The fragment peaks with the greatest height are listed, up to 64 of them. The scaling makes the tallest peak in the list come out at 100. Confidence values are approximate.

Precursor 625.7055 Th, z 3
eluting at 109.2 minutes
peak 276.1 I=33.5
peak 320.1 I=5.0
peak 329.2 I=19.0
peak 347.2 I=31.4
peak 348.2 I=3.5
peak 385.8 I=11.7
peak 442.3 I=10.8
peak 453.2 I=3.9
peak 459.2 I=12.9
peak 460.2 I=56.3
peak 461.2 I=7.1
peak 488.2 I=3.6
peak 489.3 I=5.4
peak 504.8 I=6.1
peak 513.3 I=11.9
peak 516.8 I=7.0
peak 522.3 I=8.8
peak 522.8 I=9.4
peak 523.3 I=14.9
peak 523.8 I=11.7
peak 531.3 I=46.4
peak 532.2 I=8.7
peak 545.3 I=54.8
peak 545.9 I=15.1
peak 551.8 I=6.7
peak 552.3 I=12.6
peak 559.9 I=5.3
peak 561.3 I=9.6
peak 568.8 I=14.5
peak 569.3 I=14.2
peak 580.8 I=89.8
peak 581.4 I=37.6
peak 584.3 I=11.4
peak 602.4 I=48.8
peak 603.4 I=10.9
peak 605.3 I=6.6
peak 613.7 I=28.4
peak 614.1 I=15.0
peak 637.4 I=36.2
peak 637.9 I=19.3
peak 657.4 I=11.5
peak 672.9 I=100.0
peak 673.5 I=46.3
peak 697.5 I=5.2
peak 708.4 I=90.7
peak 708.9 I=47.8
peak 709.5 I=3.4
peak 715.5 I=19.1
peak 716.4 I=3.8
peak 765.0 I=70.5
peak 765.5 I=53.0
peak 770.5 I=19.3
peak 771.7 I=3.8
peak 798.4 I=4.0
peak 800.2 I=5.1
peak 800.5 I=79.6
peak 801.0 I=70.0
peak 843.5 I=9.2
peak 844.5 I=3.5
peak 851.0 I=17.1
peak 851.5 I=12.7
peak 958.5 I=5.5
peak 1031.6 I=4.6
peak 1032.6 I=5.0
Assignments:
- y2, 276.1
- y3-H2O or b4++, 329.2
- y3, 347.2
- y4-H2O, 442.3
- b6++, 459.2
- y4, 460.2
- b2, 489.3
- y5-H2O, 513.3
- y5, 531.3
- y5 iso1, 532.2
- b8++, 545.3
- b9++, 580.8
- y6-H2O, 584.3
- y6, 602.4
- y6 iso1, 603.4
- b10++, 637.4
- b4, 657.4
- b11++, 672.9
- y7-H2O, 697.5
- b12++, 708.4
- y7, 715.5
- y7 iso1, 716.4
- b13++, 765.0
- b5, 770.5
- b5 iso1, 771.7
- b14++, 800.5
- y9, 843.5
- y9 iso1, 844.5
- b15++, 851.0
- y10, 958.5
- b7, 1032.6
Proposed peptide: [TMTpro]-ALPALFDGALAAIATR 99%
Modifications: a TMTpro tag on the N-terminus
Formula: C80[13C]7H144N20[15N]2O23
Monoisotopic mass: 1874.0950 Da
Matched intensity: 64%
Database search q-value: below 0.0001
Protein match: Immediate-early protein 2 (KY5_6400c, A0A291QIN1)
Organism: Streptomyces formicae

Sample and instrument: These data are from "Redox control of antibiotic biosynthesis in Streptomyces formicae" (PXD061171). This one is from Streptomyces formicae. Digestion of the proteins employed trypsin. Spectra were recorded on Orbitrap Eclipse using CID fragmentation. Fragment masses are of low resolution, good to about 0.5 m/z.